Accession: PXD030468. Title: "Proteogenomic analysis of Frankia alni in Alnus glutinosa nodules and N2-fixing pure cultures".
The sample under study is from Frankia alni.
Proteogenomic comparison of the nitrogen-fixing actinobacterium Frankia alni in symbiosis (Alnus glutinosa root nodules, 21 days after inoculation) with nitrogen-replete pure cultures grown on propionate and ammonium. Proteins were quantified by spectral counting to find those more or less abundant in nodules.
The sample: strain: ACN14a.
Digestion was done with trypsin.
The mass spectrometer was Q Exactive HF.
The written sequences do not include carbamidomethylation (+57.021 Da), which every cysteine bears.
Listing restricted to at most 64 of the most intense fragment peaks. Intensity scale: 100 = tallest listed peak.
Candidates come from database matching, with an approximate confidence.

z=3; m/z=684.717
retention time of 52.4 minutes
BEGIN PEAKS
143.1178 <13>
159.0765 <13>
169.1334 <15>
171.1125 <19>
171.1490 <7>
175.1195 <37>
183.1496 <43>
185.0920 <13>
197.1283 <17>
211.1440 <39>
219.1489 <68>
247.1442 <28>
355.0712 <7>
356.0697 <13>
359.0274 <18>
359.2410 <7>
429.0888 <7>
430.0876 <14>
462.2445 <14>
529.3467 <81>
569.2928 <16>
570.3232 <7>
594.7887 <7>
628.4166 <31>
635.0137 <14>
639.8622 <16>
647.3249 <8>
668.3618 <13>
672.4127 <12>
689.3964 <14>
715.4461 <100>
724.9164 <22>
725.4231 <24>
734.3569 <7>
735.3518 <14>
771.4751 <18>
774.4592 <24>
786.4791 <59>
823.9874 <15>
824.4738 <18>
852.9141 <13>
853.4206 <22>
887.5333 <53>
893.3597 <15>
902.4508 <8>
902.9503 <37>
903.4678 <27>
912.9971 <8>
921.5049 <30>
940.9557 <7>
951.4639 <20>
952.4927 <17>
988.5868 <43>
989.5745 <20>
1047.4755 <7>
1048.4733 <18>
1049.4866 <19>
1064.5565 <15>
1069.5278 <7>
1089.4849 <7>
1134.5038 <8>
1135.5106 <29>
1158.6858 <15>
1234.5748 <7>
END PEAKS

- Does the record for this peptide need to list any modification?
  No, there is none to report.

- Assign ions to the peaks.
  int. GL-CO at 143.12; int. AS at 159.08; int. GL at 171.11; y1 at 175.12; a2 at 183.15; b2 at 211.14; y3 at 359.24; y5 at 529.35; int. PEKDV at 569.29; y6 at 628.42; y7 at 715.45; y8 at 786.48; y9 at 887.53; y18-NH3++ at 913.00; y18++ at 921.50; y10 at 988.59; b10 at 1064.56; y12 at 1158.69

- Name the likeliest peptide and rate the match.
  IPPEKDVDGLTTASVGLLAR (near certain)

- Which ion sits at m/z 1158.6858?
  Ion: y12. m/z: 1158.6858. Corresponds to the last 12 residues (GLTTASVGLLAR), charge 1+.

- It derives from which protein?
  Bifunctional protein FolD 2 (folD2, Q0RI14), residues 114 to 133.